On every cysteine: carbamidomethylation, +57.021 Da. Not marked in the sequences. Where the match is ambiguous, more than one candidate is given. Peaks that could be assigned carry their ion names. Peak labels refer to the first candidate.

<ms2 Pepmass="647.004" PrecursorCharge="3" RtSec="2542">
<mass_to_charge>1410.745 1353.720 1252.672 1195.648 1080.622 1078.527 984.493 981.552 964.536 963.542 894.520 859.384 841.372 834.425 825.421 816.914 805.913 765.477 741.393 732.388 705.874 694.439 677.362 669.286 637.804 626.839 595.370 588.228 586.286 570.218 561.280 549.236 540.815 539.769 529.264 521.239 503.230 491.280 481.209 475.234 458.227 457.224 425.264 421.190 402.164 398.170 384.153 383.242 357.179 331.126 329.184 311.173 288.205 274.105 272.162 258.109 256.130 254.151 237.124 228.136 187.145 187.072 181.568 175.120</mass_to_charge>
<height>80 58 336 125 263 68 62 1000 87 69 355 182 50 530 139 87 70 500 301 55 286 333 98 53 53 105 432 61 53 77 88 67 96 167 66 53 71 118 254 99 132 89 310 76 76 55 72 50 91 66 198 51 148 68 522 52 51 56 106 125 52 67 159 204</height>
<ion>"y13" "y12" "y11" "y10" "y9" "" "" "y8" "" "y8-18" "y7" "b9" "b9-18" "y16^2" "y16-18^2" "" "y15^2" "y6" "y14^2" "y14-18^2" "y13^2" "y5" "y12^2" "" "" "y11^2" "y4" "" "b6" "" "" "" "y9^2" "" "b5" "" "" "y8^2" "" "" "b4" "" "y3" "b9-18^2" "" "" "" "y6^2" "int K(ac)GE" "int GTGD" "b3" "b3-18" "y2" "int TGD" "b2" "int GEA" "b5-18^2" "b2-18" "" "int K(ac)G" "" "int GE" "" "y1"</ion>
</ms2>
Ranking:
  TK(ac)GEAGTGDVSEAVK(ac)HIR - 85%
Modifications: acetylation on K2 and acetylation on K15
Chemical formula: C81H135N25O30
Calculated mass: 1937.9807 Da
Intensity explained: 80%
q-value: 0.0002
Protein match: Pyridoxal 5'-phosphate synthase subunit SNZ1 (SNZ1, Q03148)
Organism: Saccharomyces cerevisiae
Order not fixed by the main ion series: T1-K2

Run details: This sample is of Saccharomyces cerevisiae origin. Sample details: material: cells; medium: medium lacking leucine and uracil. Cleaved with trypsin. For these measurements the instrument was Orbitrap Eclipse and fragmentation was done by HCD.